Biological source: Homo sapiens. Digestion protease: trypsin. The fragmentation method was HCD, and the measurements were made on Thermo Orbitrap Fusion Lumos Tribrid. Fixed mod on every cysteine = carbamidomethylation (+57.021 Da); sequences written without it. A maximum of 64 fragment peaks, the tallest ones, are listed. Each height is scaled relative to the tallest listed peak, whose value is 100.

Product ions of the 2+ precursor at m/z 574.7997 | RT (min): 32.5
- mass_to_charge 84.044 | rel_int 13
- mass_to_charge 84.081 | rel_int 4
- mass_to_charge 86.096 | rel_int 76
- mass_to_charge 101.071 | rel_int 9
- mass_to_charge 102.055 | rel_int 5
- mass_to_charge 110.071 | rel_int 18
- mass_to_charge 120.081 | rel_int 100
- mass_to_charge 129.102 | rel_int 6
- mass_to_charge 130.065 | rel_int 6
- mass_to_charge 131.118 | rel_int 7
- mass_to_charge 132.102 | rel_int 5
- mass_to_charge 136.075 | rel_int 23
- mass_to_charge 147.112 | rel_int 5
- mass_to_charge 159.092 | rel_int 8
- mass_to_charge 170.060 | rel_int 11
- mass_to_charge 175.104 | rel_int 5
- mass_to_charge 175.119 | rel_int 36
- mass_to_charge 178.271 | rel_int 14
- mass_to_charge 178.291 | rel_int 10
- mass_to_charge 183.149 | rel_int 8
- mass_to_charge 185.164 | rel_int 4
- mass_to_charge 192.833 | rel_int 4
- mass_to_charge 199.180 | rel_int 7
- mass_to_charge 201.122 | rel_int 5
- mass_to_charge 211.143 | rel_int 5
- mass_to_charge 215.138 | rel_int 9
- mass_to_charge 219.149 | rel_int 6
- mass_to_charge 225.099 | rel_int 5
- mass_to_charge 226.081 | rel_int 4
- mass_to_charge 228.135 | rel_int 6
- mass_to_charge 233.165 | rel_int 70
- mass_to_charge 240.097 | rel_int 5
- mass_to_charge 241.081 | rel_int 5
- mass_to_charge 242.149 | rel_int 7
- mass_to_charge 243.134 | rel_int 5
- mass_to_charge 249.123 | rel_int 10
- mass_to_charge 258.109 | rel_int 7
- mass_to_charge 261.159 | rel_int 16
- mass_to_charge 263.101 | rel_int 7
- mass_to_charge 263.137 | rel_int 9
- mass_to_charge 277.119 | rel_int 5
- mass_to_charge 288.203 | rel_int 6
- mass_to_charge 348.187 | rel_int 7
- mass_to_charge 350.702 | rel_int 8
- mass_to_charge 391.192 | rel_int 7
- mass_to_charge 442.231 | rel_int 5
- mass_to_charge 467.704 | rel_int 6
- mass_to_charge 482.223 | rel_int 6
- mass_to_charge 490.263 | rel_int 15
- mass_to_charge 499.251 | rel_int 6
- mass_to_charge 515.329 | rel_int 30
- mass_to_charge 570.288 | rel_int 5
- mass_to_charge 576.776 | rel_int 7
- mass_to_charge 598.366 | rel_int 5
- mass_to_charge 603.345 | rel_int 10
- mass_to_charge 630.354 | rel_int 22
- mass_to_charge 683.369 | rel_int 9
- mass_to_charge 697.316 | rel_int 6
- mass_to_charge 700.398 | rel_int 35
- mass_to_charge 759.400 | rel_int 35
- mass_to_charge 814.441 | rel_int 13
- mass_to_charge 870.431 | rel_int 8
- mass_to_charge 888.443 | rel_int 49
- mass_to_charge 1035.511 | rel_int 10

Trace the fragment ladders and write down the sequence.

A neutral mass of 1147.585 Da follows from the precursor at m/z 574.7997 with charge 2+.

y series, C-terminal residue first, counted from water plus a proton (19.018):
y1 175.119: +156.101 = R
y2 288.203: +113.084 = L/I
y4 515.329: +227.126 = possibly A + R, or L/I + N, or Q + V
y5 630.354: +115.025 = D
y6 759.400: +129.046 = E
y7 888.443: +129.043 = E
y8 1035.511: +147.068 = F
From the last y ion to the whole peptide (MH+): 113.08 = L/I

Partial sequence: LFEED{227.126}LR. L = Leu or Ile.

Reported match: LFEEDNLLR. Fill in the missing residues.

- NL: calculated 227.127, observed 227.126
Peptide mass: 1147.587 Da (calculated).

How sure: very strong
Peak assignments: 84.044 = imm. E-H2O, 86.096 = imm. L/I, 102.055 = imm. E, 120.081 = imm. F, 175.119 = y1, 228.135 = internal NL, 233.165 = a2, 249.123 = internal FE-CO, 261.159 = b2, 277.119 = internal FE, 288.203 = y2, 515.329 = y4, 630.354 = y5, 759.400 = y6, 870.431 = y7-H2O, 888.443 = y7, 1035.511 = y8